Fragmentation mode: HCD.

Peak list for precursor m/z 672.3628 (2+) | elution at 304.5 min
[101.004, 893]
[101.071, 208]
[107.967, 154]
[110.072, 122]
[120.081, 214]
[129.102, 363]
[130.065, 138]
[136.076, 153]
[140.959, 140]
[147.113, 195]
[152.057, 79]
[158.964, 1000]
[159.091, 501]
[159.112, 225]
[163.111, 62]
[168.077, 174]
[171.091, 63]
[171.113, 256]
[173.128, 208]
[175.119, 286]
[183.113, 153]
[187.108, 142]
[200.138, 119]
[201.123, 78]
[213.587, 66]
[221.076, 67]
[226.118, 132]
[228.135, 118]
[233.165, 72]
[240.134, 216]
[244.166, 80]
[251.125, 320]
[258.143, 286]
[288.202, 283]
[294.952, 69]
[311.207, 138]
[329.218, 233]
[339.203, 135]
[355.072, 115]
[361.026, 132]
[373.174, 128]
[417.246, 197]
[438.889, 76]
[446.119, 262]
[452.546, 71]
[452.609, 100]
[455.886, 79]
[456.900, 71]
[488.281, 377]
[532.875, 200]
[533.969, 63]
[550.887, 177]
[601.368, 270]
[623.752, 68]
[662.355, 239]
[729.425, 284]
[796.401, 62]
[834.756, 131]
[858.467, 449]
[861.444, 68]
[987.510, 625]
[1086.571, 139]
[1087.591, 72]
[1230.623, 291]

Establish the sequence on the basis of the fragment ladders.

Precursor at m/z 672.3628 and 2+, hence neutral mass 1342.711 Da.

y fragments, read from the C-terminus, starting with one water and one proton (19.018):
y1 175.119: +156.101 = R
y2 288.202: +113.083 = L/I
y3 417.246: +129.044 = maybe E
y4 488.281: +71.035 = A
y5 601.368: +113.087 = L/I
y6 729.425: +128.057 = Q
y7 858.467: +129.042 = E
y8 987.510: +129.043 = E
y9 1086.571: +99.061 = V
y11 1230.623: +144.052 = a gap, perhaps G + S
Subtract the last y ion from the whole peptide (MH+): 113.10 = L/I

b ladder, read from the N-terminal end, beginning with a proton (1.007):
b2 171.113: +170.106 = a gap, perhaps A + V, or G + L/I
b3 258.143: +87.030 = S

From b 171.113, y 1230.623 and the neutral mass: 57.01 = G

Together the steps give LGSVEEQLA[129.044 Da]LR, with each open stretch written as its mass. Any L could be I.

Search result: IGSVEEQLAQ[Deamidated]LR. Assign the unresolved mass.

The gap of 129.044 is Q[Deamidated], calculated 129.043.
Whole peptide: calculated 1342.709 Da, measured 1342.711.

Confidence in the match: confident, 99%
Fragment assignments:
175.119 → y1
288.202 → y2
417.246 → y3
488.281 → y4
601.368 → y5
729.425 → y6
858.467 → y7
987.510 → y8
1086.571 → y9
1230.623 → y11
171.113 → b2
258.143 → b3
240.134 → b3-H2O
339.203 → b4-H2O
373.174 → internal-GSVE
101.071 → imm(Q)